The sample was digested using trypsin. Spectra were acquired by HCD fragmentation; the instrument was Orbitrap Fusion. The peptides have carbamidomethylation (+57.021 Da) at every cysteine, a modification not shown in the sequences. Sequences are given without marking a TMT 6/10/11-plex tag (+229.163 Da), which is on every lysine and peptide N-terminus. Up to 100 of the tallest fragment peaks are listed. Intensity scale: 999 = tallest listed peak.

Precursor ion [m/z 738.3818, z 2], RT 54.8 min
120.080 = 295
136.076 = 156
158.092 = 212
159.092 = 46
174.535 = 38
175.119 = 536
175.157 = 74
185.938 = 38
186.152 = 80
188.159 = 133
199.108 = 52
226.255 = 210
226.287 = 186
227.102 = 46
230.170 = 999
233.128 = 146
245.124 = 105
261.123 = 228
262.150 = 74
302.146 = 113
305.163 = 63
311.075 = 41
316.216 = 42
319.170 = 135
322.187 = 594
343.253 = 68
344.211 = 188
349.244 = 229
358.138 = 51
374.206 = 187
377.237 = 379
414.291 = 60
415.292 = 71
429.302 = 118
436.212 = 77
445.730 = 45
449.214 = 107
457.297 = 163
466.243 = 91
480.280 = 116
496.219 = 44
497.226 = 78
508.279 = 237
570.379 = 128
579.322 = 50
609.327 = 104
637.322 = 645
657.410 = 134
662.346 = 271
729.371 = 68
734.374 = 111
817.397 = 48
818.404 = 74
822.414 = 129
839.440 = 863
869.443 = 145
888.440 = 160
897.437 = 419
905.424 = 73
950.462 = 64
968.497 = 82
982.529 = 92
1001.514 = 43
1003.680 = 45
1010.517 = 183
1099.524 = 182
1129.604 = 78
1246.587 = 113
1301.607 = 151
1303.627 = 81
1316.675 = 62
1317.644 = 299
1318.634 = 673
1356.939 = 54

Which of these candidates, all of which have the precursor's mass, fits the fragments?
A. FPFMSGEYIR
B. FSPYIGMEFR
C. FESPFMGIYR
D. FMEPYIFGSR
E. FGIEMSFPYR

Selected: D, FMEPYIFGSR. b and y ions matched: 6 for A, 4 for B, 4 for C, 13 for D and 3 for E.

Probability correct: 99%
Fragment annotation:
m/z 175.12: y1
m/z 262.15: y2
m/z 319.17: y3
m/z 466.24: y4
m/z 579.32: y5
m/z 839.44: y7
m/z 1099.52: y9
m/z 377.24: b1
m/z 508.28: b2
m/z 637.32: b3
m/z 734.37: b4
m/z 897.44: b5
m/z 1010.52: b6
m/z 158.09: y1-NH3
m/z 245.12: y2-NH3
m/z 302.15: y3-NH3
m/z 449.21: y4-NH3
m/z 822.41: y7-NH3
m/z 950.46: y8-H2O
m/z 349.24: a1
m/z 480.28: a2
m/z 609.33: a3
m/z 869.44: a5
m/z 982.53: a6
m/z 729.37: parent-H2O^2+
m/z 199.11: int EP-CO
m/z 227.10: int EP
m/z 233.13: int PY-CO
m/z 261.12: int PY
m/z 374.21: int PYI
m/z 120.08: imm(F)
m/z 136.08: imm(Y)
m/z 230.17: intact tag